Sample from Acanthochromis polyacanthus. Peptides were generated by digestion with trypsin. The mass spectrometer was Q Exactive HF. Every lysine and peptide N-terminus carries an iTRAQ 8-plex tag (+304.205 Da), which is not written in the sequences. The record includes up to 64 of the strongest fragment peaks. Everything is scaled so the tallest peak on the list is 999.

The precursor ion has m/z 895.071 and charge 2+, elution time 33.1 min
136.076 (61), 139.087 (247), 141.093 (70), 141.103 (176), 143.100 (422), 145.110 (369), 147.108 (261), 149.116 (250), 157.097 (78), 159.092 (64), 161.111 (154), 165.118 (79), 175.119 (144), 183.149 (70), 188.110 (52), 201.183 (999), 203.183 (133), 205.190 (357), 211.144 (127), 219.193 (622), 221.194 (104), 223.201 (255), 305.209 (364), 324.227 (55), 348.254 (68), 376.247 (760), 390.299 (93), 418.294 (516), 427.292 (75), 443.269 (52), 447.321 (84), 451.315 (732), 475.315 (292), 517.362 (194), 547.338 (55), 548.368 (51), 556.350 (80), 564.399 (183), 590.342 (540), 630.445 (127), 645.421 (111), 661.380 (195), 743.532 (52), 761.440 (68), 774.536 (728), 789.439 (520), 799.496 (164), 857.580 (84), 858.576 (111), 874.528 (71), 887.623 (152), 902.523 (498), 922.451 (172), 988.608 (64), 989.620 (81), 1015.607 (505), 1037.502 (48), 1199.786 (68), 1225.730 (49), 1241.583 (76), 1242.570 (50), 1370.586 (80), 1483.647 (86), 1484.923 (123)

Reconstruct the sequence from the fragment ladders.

A neutral mass of 1788.127 Da follows from the precursor at m/z 895.071 with charge 2+.

Series: y; read from: C-terminus; start: water plus a proton (19.018):
y1 451.315: +432.297 = K(+304.21)
y2 564.399: +113.084 = L/I
y4 774.536: +210.137 = perhaps L/I + P (order unknown)
y5 887.623: +113.087 = L/I
y? 1199.786: +312.163 = a gap of unknown composition
What remains between the final y ion and the whole peptide (MH+)? 589.35 = perhaps E + R, or V + W, after taking off the terminal +304.21 (order unknown)

Stepping through the b ions from the N-terminus, beginning from a proton (1.007):
b1 376.247: +375.240 = A with the terminal +304.21
b2 475.315: +99.068 = V
b3 590.342: +115.027 = D
b4 661.380: +71.038 = A
b5 789.439: +128.059 = Q
b6 902.523: +113.084 = L/I
b7 1015.607: +113.084 = L/I
b9 1225.730: +210.123 = perhaps L/I + P (order unknown)
MH+ minus water minus the last b ion: 545.39 = perhaps K(+304.21) + L/I (order unknown)

From these steps alone: AVDAQLL<210.123>LK. Read L as L or I.

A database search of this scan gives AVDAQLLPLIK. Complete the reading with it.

The gap of 210.123 is PL, calculated 210.137.
Total: 1788.133 Da calculated, 1788.127 Da from the precursor.

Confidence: 0.99
Peaks accounted for: 305.209 = intact tag; 324.227 = internal LLP; 348.254 = a1+; 376.247 = b1+; 447.321 = a2+; 451.315 = y1+; 475.315 = b2+; 564.399 = y2+; 590.342 = b3+; 661.380 = b4+; 761.440 = a5+; 774.536 = y4+; 789.439 = b5+; 874.528 = a6+; 887.623 = y5+; 902.523 = b6+; 1015.607 = b7+; 1199.786 = y8+; 1225.730 = b9+